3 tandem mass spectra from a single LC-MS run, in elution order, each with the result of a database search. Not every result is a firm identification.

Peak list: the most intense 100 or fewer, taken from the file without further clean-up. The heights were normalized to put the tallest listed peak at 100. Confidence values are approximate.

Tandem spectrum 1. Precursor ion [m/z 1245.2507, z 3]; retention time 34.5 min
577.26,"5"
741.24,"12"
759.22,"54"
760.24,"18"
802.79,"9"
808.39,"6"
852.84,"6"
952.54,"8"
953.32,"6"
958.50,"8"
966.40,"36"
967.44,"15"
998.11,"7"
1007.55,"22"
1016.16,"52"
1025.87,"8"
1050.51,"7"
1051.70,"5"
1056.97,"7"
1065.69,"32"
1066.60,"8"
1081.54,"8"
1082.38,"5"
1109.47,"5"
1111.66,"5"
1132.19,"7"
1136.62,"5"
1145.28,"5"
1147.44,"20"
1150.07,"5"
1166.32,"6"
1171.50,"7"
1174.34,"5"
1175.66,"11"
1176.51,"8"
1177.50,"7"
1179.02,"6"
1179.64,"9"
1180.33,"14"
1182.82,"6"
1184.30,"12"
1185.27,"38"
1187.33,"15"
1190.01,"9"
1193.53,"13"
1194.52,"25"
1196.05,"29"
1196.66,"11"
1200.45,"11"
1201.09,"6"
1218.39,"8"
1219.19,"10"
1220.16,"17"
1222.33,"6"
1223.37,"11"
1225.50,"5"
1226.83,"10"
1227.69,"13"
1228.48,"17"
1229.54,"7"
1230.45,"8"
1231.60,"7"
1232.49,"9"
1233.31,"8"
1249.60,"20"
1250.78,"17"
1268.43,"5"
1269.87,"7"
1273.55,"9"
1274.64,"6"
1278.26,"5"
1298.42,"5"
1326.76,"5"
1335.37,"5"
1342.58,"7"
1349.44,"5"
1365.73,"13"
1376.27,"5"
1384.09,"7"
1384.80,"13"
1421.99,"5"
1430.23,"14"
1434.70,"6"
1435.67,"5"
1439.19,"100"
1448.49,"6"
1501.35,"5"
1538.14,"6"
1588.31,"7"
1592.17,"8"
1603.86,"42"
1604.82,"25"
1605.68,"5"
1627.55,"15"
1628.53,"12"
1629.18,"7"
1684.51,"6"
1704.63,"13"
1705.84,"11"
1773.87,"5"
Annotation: 577.26 (y3) | 759.22 (b7-H2O) | 760.24 (b7-H2O isotope) | 808.39 (y6) | 966.40 (y8 or y19^2+) | 1016.16 (b20^2+) | 1065.69 (b21^2+) | 1081.54 (y9) | 1082.38 (y9 isotope) | 1132.19 (y22^2+) | 1185.27 (b24^2+) | 1193.53 (b25-H3PO4^2+) | 1232.49 (y11-NH3) | 1233.31 (y11-NH3 isotope) | 1249.60 (y11) | 1250.78 (y11 isotope) | 1326.76 (b27^2+) | 1335.37 (b28-H3PO4^2+) | 1384.09 (b28^2+) | 1430.23 (y28^2+) | 1592.17 (y32-H2O^2+) | 1603.86 (y15) | 1604.82 (y15 isotope) | 1704.63 (b16) | 1773.87 (y17)
Sequences that fit:
- (+229.16)-AGSSASSPPSASSS(+79.97)PHPSAAVPAADPADSASGSSNK(+229.16) at M+1 (confidence 25%)
- (+229.16)-AGSSASS(+79.97)PPSASSSPHPSAAVPAADPADSASGSSNK(+229.16) at M+1 (confidence 15%)
- (+229.16)-AGSSASSPPS(+79.97)ASSSPHPSAAVPAADPADSASGSSNK(+229.16) at M+1 (confidence 10%)
- (+229.16)-AGSSASSPPSAS(+79.97)SSPHPSAAVPAADPADSASGSSNK(+229.16) at M+1 (confidence 10%)
- other (confidence 40%)

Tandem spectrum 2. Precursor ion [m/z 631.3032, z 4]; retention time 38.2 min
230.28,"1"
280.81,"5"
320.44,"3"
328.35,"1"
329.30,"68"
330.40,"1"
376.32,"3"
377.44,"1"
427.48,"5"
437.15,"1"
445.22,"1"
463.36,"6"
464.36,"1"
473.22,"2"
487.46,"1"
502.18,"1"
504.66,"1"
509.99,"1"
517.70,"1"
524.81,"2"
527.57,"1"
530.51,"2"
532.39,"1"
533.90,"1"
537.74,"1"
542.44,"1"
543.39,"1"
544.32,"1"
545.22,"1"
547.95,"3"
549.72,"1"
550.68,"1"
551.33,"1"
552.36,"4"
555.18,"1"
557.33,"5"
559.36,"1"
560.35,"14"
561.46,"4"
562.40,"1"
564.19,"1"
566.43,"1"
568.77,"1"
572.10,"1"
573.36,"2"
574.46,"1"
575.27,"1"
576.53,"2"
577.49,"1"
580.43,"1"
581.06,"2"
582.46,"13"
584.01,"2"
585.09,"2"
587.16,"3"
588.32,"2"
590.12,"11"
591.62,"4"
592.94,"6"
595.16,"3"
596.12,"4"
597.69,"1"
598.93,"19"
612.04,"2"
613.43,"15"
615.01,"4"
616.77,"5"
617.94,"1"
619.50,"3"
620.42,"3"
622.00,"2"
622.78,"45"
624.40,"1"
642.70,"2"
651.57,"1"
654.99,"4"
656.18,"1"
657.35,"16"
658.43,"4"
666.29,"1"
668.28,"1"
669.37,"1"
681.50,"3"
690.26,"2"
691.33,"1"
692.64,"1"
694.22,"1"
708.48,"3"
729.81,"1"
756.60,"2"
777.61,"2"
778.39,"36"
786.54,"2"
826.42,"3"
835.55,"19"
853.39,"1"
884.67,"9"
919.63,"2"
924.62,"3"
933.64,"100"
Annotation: 329.30 (y4^2+) | 376.32 (y1) | 377.44 (y1 isotope) | 463.36 (y2) | 464.36 (y2 isotope) | 560.35 (y3) | 561.46 (y3 isotope) | 657.35 (y4) | 658.43 (y4 isotope) | 681.50 (b9-H3PO4^2+) | 778.39 (b10^2+) | 786.54 (b11-H3PO4^2+) | 835.55 (b11^2+ or y6-H2O) | 884.67 (b13-H3PO4^2+) | 933.64 (b13^2+)
Sequences that fit:
- (+229.16)-SRS(+79.97)QS(+79.97)RSNS(+79.97)PLPVPPSK(+229.16) (confidence 25%)
- (+229.16)-SRS(+79.97)QSRS(+79.97)NS(+79.97)PLPVPPSK(+229.16) (confidence 25%)
- (+229.16)-SRSQS(+79.97)RS(+79.97)NS(+79.97)PLPVPPSK(+229.16) (confidence 20%)
- (+229.16)-S(+79.97)RSQS(+79.97)RSNS(+79.97)PLPVPPSK(+229.16) (confidence 5%)
- other (confidence 25%)

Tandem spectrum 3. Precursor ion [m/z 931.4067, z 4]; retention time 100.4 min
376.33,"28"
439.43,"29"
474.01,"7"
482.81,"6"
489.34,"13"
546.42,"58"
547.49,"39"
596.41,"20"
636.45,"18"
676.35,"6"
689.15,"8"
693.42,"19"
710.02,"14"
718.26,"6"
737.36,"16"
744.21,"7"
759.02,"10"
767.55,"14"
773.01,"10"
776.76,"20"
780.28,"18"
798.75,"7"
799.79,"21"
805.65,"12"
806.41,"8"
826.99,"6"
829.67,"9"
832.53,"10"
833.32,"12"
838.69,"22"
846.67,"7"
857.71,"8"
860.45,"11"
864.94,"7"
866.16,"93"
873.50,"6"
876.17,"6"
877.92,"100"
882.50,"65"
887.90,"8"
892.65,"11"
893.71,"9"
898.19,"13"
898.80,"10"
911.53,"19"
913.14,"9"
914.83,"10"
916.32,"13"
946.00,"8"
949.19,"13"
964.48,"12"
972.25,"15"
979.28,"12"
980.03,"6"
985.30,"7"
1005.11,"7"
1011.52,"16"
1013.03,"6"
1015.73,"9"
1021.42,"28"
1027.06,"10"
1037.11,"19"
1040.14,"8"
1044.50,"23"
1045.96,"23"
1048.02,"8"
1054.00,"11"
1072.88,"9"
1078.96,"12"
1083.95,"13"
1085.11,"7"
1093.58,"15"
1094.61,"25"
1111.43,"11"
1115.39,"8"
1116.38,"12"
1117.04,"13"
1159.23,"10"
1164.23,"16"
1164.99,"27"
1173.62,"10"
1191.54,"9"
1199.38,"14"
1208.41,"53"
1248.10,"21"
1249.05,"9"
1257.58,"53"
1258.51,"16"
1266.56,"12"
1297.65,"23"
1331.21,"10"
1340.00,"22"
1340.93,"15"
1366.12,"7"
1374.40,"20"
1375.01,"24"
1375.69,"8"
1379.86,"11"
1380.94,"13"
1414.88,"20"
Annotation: 376.33 (y1) | 439.43 (y6^2+) | 474.01 (y7-H3PO4^2+) | 489.34 (y2) | 546.42 (y3) | 636.45 (b7^2+) | 676.35 (b4) | 693.42 (y4) | 710.02 (b8^2+) | 718.26 (b9-H3PO4^2+) | 767.55 (b9^2+) | 877.92 (y6) | 946.00 (y15-H2O^2+) | 1037.11 (b13^2+) | 1044.50 (y7) | 1093.58 (y8-H3PO4 or y24^3+) | 1094.61 (b14^2+) | 1191.54 (y8) | 1208.41 (b17-H2O^2+ or b17-NH3^2+) | 1257.58 (b18-H2O^2+) | 1266.56 (b18^2+) | 1340.00 (b19^2+)
Sequences that fit:
- (+229.16)-SEDDS(+79.97)AK(+229.16)FDS(+79.97)NEEDSASVFS(+79.97)PSFGLK(+229.16) (confidence 25%)
- (+229.16)-SEDDS(+79.97)AK(+229.16)FDS(+79.97)NEEDS(+79.97)ASVFSPSFGLK(+229.16) (confidence 20%)
- (+229.16)-SEDDS(+79.97)AK(+229.16)FDS(+79.97)NEEDSAS(+79.97)VFSPSFGLK(+229.16) (confidence 10%)
- (+229.16)-S(+79.97)EDDSAK(+229.16)FDS(+79.97)NEEDS(+79.97)ASVFSPSFGLK(+229.16) (confidence 10%)
- other (confidence 35%)

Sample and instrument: The sample comes from Homo sapiens. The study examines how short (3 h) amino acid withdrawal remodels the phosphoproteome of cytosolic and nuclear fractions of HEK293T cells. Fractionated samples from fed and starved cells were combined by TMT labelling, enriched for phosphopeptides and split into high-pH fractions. Conditions of this sample: strain: HEK293T; material: cells; extract: phosphopeptide enrichment (Fe-NTA); fraction: 5. Digestion enzyme: trypsin. Mass spectrometer Orbitrap Fusion Lumos, fragmentation CID. Expect fragment mass errors of up to 0.5 m/z.